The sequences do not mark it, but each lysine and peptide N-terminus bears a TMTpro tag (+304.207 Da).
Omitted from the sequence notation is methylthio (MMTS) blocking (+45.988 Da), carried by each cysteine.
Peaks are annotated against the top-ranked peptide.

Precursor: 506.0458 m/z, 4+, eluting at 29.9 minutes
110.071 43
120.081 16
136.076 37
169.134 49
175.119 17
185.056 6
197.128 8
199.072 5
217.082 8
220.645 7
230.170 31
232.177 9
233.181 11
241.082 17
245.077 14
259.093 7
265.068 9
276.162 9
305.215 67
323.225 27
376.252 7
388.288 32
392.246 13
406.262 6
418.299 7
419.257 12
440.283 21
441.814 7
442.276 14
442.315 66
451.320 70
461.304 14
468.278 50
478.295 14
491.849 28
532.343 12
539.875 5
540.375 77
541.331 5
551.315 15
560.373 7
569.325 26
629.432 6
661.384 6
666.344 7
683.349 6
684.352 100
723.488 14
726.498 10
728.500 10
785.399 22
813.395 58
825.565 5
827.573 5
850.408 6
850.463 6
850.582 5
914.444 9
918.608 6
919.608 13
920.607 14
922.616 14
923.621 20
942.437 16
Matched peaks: y1 +K (451.32), y2^2 +K (442.32), y3^2 +V (491.85), y4^2 +P (540.38), b1 +Y (468.28), b2 +T (569.33), b3 +D (684.35), b4 +E (813.40), b5 +E (942.44), b2-18 (551.32), b3-18 (666.34), a1 (440.28), a2 (541.33), a4 (785.40), a5 (914.44), int(PV-28) (169.13), int(PV) (197.13), int(TD-18) (199.07), int(TD) (217.08), int(EE-18) (241.08), int(DE) (245.08), int(EE) (259.09), int(PVK) (629.43), immonium Y (136.08), tag ion (305.22)
Peptide: YTDEEPVKK (prob. 0.99)
Chemical formula: C73[13C]21H152N14[15N]6O27
Intensity explained: 63%
Bonds covered: 8 of 8
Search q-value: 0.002
Observed mass: 2020.154 Da
Termini: one end was not made by the enzyme

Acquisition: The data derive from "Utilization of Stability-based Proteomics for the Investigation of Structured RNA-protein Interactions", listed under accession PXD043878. The analysed material came from Homo sapiens. Sample details: strain: LNCaP; material: nuclear lysate. Protease for the digest: trypsin. For these measurements the instrument was Orbitrap Exploris 480 and fragmentation was done by HCD.